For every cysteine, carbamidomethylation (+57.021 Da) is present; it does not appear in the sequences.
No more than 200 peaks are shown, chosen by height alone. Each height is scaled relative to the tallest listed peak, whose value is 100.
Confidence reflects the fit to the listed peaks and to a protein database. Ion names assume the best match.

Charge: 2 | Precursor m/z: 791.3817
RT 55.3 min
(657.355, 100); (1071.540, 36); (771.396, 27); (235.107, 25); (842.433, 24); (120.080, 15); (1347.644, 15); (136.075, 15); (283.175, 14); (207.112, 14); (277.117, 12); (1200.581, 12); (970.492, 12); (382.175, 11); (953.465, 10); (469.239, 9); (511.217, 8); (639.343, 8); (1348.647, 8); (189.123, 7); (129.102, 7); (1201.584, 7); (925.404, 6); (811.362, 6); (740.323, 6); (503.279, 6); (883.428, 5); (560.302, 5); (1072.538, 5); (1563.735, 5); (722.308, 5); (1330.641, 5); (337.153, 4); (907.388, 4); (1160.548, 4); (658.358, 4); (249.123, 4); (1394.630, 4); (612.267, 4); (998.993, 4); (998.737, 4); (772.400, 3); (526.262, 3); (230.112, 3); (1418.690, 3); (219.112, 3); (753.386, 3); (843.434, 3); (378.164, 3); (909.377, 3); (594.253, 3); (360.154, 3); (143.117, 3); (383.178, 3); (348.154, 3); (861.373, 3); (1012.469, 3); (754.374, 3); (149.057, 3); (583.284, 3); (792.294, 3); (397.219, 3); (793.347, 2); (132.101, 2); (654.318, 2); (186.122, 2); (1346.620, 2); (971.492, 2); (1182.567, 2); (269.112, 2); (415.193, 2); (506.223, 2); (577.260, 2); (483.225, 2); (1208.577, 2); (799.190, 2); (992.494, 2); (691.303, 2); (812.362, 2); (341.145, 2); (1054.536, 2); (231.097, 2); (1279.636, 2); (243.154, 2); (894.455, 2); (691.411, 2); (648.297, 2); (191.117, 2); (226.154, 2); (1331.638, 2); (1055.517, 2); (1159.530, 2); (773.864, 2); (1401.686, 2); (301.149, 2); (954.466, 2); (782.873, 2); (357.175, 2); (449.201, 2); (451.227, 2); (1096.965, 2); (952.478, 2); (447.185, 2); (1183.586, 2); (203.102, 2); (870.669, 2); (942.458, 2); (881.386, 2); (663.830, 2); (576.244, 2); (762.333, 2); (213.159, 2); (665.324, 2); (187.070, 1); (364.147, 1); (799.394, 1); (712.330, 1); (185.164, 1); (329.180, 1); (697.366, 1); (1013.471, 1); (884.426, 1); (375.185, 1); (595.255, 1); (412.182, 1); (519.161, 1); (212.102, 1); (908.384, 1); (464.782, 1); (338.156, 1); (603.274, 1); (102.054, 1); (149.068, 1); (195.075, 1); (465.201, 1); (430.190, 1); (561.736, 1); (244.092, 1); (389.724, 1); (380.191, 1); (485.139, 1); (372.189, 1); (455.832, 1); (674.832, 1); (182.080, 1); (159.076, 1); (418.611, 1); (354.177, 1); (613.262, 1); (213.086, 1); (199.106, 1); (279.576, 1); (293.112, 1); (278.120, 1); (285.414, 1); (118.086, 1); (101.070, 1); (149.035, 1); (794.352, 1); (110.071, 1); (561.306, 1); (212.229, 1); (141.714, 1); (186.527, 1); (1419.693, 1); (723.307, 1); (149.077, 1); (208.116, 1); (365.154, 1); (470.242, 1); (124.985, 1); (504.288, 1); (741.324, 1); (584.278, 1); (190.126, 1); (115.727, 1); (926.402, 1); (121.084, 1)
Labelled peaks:
ion	m/z
y1 +L	132.101
y2 +G	189.123
y4 +GE	375.185
y5 +K	503.279
y6 +G	560.302
y7 +P	657.355
y7^2+	329.180
y8 +N	771.396
y9 +A	842.433
y10 +Q	970.492
y11 +T	1071.540
y12 +E	1200.581
y13 +F	1347.644
y14 +A	1418.690
b2 +YA	235.107
b3 +F	382.175
b4 +E	511.217
b5 +T	612.267
b6 +Q	740.323
b7 +A	811.362
b8 +N	925.404
y4-H2O	357.175
y7-H2O	639.343
y8-H2O	753.386
y8-NH3	754.374
y10-H2O	952.478
y10-NH3	953.465
y12-H2O	1182.567
y13-H2O^2+	665.324
b5-H2O	594.253
b6-H2O	722.308
b7-H2O	793.347
b8-H2O	907.388
a2	207.112
a3	354.177
a4	483.225
a6	712.330
int(GE-CO)	159.076
int(GK)	186.122
int(GE)	187.070
int(AF-CO)	191.117
int(ET-CO)	203.102
int(NP)	212.102
int(ET-H2O)	213.086
int(AF)	219.112
int(TQ)	230.112
int(ET)	231.097
int(GEG)	244.092
int(FE-CO)	249.123
int(FE)	277.117
int(PGK)	283.175
int(TQA)	301.149
int(AFE)	348.154
int(FET-H2O)	360.154
int(GKGE)	372.189
int(FET)	378.164
int(NPGK)	397.219
int(TQAN)	415.193
int(ETQA)	430.190
int(AFET)	449.201
int(PGKGE)	469.239
int(FETQ)	506.223
int(PGKGEG)	526.262
imm. Q	101.070
imm. E	102.054
imm. F	120.080
imm. Y	136.075
imm. F M+1	121.084
y2 M+1	190.126
a2 M+1	208.116
int(FE) M+1	278.120
b3 M+1	383.178
int(PGKGE) M+1	470.242
y6 M+1	561.306
b5-H2O M+1	595.255
y7 M+1	658.358
b6-H2O M+1	723.307
b6 M+1	741.324
y8 M+1	772.400
b7-H2O M+1	794.352
b7 M+1	812.362
y9 M+1	843.434
b8-H2O M+1	908.384
b8 M+1	926.402
y10-NH3 M+1	954.466
y10 M+1	971.492
y11 M+1	1072.538
y12 M+1	1201.584
y13 M+1	1348.647
y14 M+1	1419.693
Best hit: YAFETQANPGKGEGL - firm
Calculated mass: 1580.7471 Da | Share of listed intensity explained: 77% | Bonds covered: 13 of 14 | Observed mass: 1580.749 Da | Order not shown by the fragments: G12-E13

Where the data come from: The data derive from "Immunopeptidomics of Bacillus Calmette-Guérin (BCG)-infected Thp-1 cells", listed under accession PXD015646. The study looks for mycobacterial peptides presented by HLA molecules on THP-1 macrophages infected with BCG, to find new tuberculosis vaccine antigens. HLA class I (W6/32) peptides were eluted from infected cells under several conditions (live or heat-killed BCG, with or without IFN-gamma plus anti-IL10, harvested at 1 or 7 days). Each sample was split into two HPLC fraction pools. Recorded for this sample: organism: Homo sapiens infected with Mycobacterium bovis BCG; strain: THP-1; material: macrophage-like cells (PMA-differentiated); treatment: infection with BCG-GFP; extract: HLA class I-bound peptides (W6/32 immunoprecipitation); fraction: pooled odd HPLC fractions. The peptides were measured without protease digestion. Instrument for these spectra: Orbitrap Fusion Lumos.